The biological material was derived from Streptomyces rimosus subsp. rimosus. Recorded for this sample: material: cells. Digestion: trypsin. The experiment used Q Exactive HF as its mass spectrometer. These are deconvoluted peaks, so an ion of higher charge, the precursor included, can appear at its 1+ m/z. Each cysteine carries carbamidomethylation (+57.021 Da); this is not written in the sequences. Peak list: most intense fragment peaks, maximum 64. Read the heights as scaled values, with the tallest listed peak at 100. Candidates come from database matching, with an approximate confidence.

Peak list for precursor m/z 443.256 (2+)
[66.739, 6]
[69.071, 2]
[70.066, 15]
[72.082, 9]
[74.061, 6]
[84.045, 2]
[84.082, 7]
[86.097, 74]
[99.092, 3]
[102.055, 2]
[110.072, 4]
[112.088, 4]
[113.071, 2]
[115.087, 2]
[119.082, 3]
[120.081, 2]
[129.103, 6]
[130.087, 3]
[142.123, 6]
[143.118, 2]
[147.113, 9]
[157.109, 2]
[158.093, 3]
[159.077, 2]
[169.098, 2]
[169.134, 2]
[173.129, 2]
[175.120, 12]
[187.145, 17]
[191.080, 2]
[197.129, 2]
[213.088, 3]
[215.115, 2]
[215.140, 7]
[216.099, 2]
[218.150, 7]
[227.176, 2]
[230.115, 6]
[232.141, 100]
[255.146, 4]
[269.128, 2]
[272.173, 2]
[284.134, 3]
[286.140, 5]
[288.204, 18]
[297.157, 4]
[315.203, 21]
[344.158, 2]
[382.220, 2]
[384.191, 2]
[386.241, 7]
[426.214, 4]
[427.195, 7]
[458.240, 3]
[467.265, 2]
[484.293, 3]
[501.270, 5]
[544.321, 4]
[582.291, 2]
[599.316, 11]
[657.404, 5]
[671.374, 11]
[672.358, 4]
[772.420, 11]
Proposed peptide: ITGIDAPAK
Assignment confidence: 99%
Modifications: none | Chemical formula: C39H68N10O13 | Calculated mass: 884.4967 Da | Intensity explained: 44% | From protein: Large ribosomal subunit protein bL21 (rplU, A0ABY3Z751) | Species: Streptomyces rimosus | Observed mass: 884.497 Da
Fragment matches:
[66.739, 6] <unassigned>
[69.071, 2] <unassigned>
[70.066, 15] <immonium P>
[72.082, 9] <unassigned>
[74.061, 6] <immonium T>
[84.045, 2] <unassigned>
[84.082, 7] <immonium K-NH3>
[86.097, 74] <immonium L/I>
[99.092, 3] <unassigned>
[102.055, 2] <unassigned>
[110.072, 4] <unassigned>
[112.088, 4] <unassigned>
[113.071, 2] <unassigned>
[115.087, 2] <unassigned>
[119.082, 3] <unassigned>
[120.081, 2] <unassigned>
[129.103, 6] <y1-H2O>
[130.087, 3] <y1-NH3>
[142.123, 6] <unassigned>
[143.118, 2] <unassigned>
[147.113, 9] <y1>
[157.109, 2] <unassigned>
[158.093, 3] <unassigned>
[159.077, 2] <unassigned>
[169.098, 2] <unassigned>
[169.134, 2] <unassigned>
[173.129, 2] <unassigned>
[175.120, 12] <unassigned>
[187.145, 17] <a2>
[191.080, 2] <unassigned>
[197.129, 2] <b2-H2O>
[213.088, 3] <unassigned>
[215.115, 2] <unassigned>
[215.140, 7] <b2>
[216.099, 2] <unassigned>
[218.150, 7] <y2>
[227.176, 2] <unassigned>
[230.115, 6] <unassigned>
[232.141, 100] <unassigned>
[255.146, 4] <unassigned>
[269.128, 2] <unassigned>
[272.173, 2] <unassigned>
[284.134, 3] <unassigned>
[286.140, 5] <int. GID>
[288.204, 18] <unassigned>
[297.157, 4] <unassigned>
[315.203, 21] <y3>
[344.158, 2] <unassigned>
[382.220, 2] <unassigned>
[384.191, 2] <unassigned>
[386.241, 7] <y4>
[426.214, 4] <unassigned>
[427.195, 7] <unassigned>
[458.240, 3] <unassigned>
[467.265, 2] <unassigned>
[484.293, 3] <unassigned>
[501.270, 5] <y5>
[544.321, 4] <unassigned>
[582.291, 2] <unassigned>
[599.316, 11] <unassigned>
[657.404, 5] <unassigned>
[671.374, 11] <y7>
[672.358, 4] <unassigned>
[772.420, 11] <y8>